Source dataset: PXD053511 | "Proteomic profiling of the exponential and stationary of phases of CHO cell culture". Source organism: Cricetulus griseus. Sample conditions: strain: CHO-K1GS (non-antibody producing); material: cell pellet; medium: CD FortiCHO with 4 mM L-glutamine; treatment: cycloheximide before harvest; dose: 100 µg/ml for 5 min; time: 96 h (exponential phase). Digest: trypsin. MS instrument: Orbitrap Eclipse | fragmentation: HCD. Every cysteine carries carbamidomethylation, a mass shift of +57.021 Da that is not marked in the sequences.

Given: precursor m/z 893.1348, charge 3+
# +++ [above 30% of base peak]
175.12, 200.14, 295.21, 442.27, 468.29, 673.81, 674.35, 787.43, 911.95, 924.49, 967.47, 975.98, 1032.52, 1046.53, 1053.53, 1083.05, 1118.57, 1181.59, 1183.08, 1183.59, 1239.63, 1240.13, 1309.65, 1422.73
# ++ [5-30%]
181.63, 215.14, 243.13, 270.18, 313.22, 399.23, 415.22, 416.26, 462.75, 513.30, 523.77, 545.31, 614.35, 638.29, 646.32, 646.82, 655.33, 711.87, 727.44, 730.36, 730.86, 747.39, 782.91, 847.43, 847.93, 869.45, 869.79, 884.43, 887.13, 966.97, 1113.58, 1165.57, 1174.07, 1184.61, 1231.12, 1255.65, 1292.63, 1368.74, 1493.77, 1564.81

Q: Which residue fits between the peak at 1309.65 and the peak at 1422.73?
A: The two peaks differ by 113.08; this matches leucine or isoleucine (L/I), residue mass 113.08.

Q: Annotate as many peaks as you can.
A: {"1240.13": "y(21)++ isotope", "1183.59": "y(20)++ isotope", "1309.65": "y(10)", "200.14": "b(2)", "1118.57": "y(19)++", "924.49": "y(7)", "1239.63": "y(21)++", "1083.05": "y(18)++", "1183.08": "y(20)++", "1032.52": "y(17)++", "975.98": "y(16)++", "1181.59": "y(9)", "1053.53": "y(8)", "967.47": "y(16)-NH3++", "787.43": "y(6)", "911.95": "y(15)++", "175.12": "y(1)", "295.21": "b(3)-H2O", "1422.73": "y(11)", "674.35": "y(5)", "442.27": "b(4)", "545.31": "y(4)", "1493.77": "y(12)", "1255.65": "b(12)", "869.79": "y(22)+++ isotope", "887.13": "parent-H2O+++", "313.22": "b(3)", "416.26": "y(3)", "847.93": "y(14)++ isotope", "711.87": "y(11)++", "614.35": "b(6)", "1292.63": "y(10)-NH3", "782.91": "y(13)++", "462.75": "y(7)++", "513.30": "b(5)", "747.39": "y(12)++", "847.43": "y(14)++", "655.33": "y(10)++", "1564.81": "y(13)", "243.13": "internal LE", "1184.61": "b(11)", "646.82": "y(10)-NH3++", "869.45": "y(22)+++", "966.97": "y(16)-H2O++", "1174.07": "y(20)-H2O++", "215.14": "internal TL", "1113.58": "b(10)", "1231.12": "y(21)-NH3++", "646.32": "y(10)-H2O++", "727.44": "b(7)", "1368.74": "b(13)", "415.22": "internal LEAT"}

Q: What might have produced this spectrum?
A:
- AKLEATLQEEAAIQQEHLEELQR | 0.99